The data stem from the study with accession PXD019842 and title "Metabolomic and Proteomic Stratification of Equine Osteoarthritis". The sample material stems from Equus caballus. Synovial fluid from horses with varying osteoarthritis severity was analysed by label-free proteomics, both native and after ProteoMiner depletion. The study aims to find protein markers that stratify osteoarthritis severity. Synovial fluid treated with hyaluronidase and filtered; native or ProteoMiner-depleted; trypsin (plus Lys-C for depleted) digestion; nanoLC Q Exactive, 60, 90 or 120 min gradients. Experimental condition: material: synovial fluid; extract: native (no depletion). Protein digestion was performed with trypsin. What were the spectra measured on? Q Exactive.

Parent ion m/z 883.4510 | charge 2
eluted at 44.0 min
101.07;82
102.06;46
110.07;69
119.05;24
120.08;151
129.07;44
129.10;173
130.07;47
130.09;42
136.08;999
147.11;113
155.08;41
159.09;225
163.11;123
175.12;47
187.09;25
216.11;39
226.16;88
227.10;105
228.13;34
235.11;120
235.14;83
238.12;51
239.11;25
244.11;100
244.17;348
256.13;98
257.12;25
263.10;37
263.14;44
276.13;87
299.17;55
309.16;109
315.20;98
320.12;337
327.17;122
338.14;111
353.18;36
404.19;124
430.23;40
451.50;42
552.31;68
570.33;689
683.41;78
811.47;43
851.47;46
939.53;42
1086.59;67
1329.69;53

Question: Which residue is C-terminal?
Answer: Lysine, i.e. K.

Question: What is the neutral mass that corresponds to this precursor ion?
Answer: Neutral mass = 2 × (m/z − 1.00728) = 1764.887 Da.

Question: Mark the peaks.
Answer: 147.11 y1, 244.17 y2, 315.20 y3, 570.33 y6, 683.41 y7, 811.47 y8, 939.53 y9, 1086.59 y10, 1329.69 y12, 338.14 b3, 129.10 y1-H2O, 130.09 y1-NH3, 226.16 y2-H2O, 552.31 y6-H2O, 320.12 b3-H2O, 155.08 PG internal, 216.11 GW-CO internal, 238.12 PGT-H2O internal, 244.11 GW internal, 256.13 PGT internal, 257.12 QQ internal, 276.13 FQ internal, 327.17 PGTA internal, 404.19 FQQ internal, 101.07 imm(Q), 120.08 imm(F), 136.08 imm(Y), 159.09 imm(W)

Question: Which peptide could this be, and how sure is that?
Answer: YSSVGWFQQIPGTAPK
Match confidence: very strong

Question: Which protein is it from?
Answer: Immmunoglobulin lambda light chain variable region (IGL, A0A0A1E6F3), residues 51 to 66.

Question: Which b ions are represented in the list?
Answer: b3.

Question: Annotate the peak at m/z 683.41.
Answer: The ion y7 gives the peak at m/z 683.41; it corresponds to the last 7 residues (IPGTAPK), charge 1+.

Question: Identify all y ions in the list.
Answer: y1, y2, y3, y6, y7, y8, y9, y10 and y12.